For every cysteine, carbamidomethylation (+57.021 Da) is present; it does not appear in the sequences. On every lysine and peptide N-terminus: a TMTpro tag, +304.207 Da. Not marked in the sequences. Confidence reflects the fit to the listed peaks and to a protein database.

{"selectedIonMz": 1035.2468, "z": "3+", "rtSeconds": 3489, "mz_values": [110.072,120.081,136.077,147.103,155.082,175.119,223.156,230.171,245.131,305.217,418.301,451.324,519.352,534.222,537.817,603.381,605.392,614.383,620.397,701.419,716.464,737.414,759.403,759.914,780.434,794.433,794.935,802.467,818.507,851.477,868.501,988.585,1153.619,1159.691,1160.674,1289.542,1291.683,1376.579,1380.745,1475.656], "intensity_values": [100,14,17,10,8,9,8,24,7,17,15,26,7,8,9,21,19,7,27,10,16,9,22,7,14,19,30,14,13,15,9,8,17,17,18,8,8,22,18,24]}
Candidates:
1) GGALLTSTSGPGFHLMLPFITSYK	90%
Mods: only the fixed ones | Molecular formula: C132[13C]14H229N29[15N]4O38S | Precursor error: +3.6 ppm | Explained intensity: 46% | Bonds covered: 8 of 23 | From protein: Erlin-2 (Erlin2, Q8BFZ9)
Labelled peaks:
110.072  immonium H
120.081  immonium F
136.077  immonium Y
305.217  intact tag
451.324  y(1)
603.381  b(4)
614.383  y(2)
701.419  y(3)
716.464  b(5)
794.433  b(14)^2+
794.935  b(14)^2+ M+1
802.467  y(4)
1159.691  y(7)

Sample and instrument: The sample originates from Mus musculus. Conditions of this sample: material: medial prefrontal cortex. Proteolysis was carried out with trypsin. Instrument for these spectra: Orbitrap Fusion Lumos.